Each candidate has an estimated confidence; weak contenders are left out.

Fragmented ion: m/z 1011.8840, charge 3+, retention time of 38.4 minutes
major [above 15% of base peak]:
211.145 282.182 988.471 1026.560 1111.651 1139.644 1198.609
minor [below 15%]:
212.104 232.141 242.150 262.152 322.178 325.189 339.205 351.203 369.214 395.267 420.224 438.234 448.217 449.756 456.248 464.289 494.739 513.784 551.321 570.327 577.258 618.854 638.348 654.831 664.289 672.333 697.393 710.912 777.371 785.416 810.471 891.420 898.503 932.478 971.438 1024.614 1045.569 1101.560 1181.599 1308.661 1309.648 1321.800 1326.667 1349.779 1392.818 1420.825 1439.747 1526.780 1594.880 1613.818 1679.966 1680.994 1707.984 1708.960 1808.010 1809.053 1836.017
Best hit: DGTRIEILQLPLASSLQPIPNLSESEGR (99%)
Modifications: none
Chemical formula: C131H221N37O45
Monoisotopic mass: 3032.6142 Da
Intensity explained: 88%
Bonds covered: 20 of 27
Protein: Putative Outer membrane lipoprotein Slp (NITMOv2_0556, A0A0K2G8S3)
Location: 66-93
What each peak is: 211.145 int(LP), 212.104 int(PN), 232.141 y2, 242.150 int(LQ), 282.182 int(PLA), 325.189 int(IPN), 339.205 int(QLP), 369.214 int(PLAS), 395.267 int(LPLA), 448.217 y4, 449.756 b8(2+), 456.248 int(PLASS), 494.739 y9(2+), 513.784 b9(2+), 570.327 b10(2+), 577.258 y5, 618.854 b11(2+), 654.831 y12-H2O(2+), 664.289 y6, 672.333 b6, 710.912 b13(2+), 777.371 y7, 785.416 b7, 891.420 y8, 898.503 b8, 971.438 y9-NH3, 988.471 y9, 1026.560 b9, 1101.560 y10, 1111.651 a10, 1139.644 b10, 1198.609 y11, 1308.661 y12-H2O, 1309.648 y12-NH3, 1326.667 y12, 1349.779 b12, 1392.818 a13, 1420.825 b13, 1439.747 y13, 1526.780 y14, 1594.880 b15, 1613.818 y15, 1679.966 a16, 1707.984 b16, 1836.017 b17

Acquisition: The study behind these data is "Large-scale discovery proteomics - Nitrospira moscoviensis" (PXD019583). Source organism: Nitrospira moscoviensis. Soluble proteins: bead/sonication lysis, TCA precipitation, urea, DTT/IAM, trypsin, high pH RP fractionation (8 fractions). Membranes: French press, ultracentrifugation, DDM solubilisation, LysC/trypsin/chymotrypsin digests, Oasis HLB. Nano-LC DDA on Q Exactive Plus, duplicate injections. Sample details: strain: M-1; genome: NZ_CP011801.1; material: cells; medium: NOB mineral salts medium with nitrite; setting: membrane bioreactor, steady state; extract: membrane protein fraction (DDM solubilised). Proteolysis: trypsin.